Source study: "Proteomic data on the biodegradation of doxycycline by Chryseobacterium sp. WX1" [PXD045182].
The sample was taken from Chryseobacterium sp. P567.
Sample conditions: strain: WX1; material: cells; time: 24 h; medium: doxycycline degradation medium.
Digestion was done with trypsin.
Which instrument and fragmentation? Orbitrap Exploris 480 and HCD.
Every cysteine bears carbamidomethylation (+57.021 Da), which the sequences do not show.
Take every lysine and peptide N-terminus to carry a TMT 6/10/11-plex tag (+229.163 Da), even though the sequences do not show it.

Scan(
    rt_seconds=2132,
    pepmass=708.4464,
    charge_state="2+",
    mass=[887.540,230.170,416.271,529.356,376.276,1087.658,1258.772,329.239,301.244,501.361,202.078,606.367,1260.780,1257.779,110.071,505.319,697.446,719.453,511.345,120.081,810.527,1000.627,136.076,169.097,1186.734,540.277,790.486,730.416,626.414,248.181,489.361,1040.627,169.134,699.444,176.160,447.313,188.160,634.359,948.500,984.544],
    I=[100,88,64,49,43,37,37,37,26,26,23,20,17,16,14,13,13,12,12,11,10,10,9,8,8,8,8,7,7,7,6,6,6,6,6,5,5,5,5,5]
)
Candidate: VSLPALTEK (high, 99%)
PTMs: only the fixed ones | Molecular formula: C59[13C]8H116N12[15N]2O18 | Precursor error: -1.3 ppm | Backbone bonds with an ion: 8 of 8 | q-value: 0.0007 | Precursor neutral mass: 1414.878 Da | Cleavage: one end was not made by the enzyme
Fragment assignments: 169.097 -> internal PA, 230.170 -> intact tag, 301.244 -> a1, 329.239 -> b1, 376.276 -> y1, 416.271 -> b2, 501.361 -> a3, 505.319 -> y2, 511.345 -> b3-H2O, 529.356 -> b3, 606.367 -> y3, 626.414 -> b4, 697.446 -> b5, 699.444 -> prec-H2O++, 719.453 -> y4, 790.486 -> y5, 810.527 -> b6, 887.540 -> y6, 1000.627 -> y7, 1040.627 -> b8, 1087.658 -> y8